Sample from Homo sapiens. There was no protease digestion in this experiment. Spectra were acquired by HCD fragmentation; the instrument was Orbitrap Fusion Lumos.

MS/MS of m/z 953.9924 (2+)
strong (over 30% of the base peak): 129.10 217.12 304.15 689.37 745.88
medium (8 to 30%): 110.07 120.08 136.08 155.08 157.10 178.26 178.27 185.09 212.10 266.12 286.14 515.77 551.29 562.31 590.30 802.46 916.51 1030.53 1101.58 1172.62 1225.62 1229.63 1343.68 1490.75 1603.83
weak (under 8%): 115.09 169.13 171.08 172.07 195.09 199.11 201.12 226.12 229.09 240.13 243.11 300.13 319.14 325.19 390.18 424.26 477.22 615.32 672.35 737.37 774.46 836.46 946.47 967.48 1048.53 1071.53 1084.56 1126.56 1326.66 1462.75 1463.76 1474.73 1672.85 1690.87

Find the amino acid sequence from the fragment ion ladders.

Precursor neutral mass is 1905.970 Da (m/z 953.9924, charge state 2+).

b-ion series, N-terminus onward, starting at 1.007 (a proton):
b(n) 266.12: +265.11 = a gap that could be H + Q
b(n) 477.22: +211.10 = a gap that could be N + P
b(n) 590.30: +113.08 = L/I
b(n) 689.37: +99.07 = V
b(n) 802.46: +113.09 = L/I
b(n) 916.51: +114.05 = N
b(n) 1030.53: +114.02 = N
b(n) 1101.58: +71.05 = A
b(n) 1172.62: +71.04 = A
b(n) 1229.63: +57.01 = G
b(n) 1343.68: +114.05 = N
b(n) 1490.75: +147.07 = F
b(n) 1603.83: +113.08 = L/I
b(n) 1690.87: +87.04 = S
From the last b ion to the whole peptide (MH+, less water): 198.10 = a gap that could be P + T

These steps get as far as (265.11 Da)(211.10 Da)LVLNNAAGNFLS(198.10 Da), leaving the gaps open. Leu and Ile weigh the same, so both are written L.

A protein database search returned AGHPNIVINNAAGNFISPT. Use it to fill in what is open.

AGH weighs 265.117, for the gap of 265.11.
PN weighs 211.096, for the gap of 211.10.
PT weighs 198.100, for the gap of 198.10.
The whole peptide comes to 1905.970 Da, against 1905.970 measured.

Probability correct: 0.99
What each peak is: 110.07 = imm(H); 120.08 = imm(F); 157.10 = SP-CO internal; 172.07 = GN internal; 185.09 = SP internal; 195.09 = GH internal; 199.11 = y2-H2O; 201.12 = IS internal; 212.10 = PN internal; 217.12 = y2; 229.09 = NN internal; 243.11 = AGN internal; 266.12 = b3; 286.14 = y3-H2O; 300.13 = NNA internal; 304.15 = y3; 319.14 = GNF internal; 325.19 = PNI internal; 390.18 = AGNF internal; 424.26 = PNIV internal; 477.22 = b5; 515.77 = b10++; 551.29 = b11++; 562.31 = a6; 590.30 = b6; 615.32 = b13++; 672.35 = b14++; 689.37 = b7; 737.37 = b15-NH3++; 745.88 = b15++; 774.46 = a8; 802.46 = b8; 916.51 = b9; 1030.53 = b10; 1084.56 = b11-NH3; 1101.58 = b11; 1172.62 = b12; 1229.63 = b13; 1326.66 = b14-NH3; 1343.68 = b14; 1462.75 = a15; 1463.76 = a15 isotope; 1490.75 = b15; 1603.83 = b16; 1672.85 = b17-H2O; 1690.87 = b17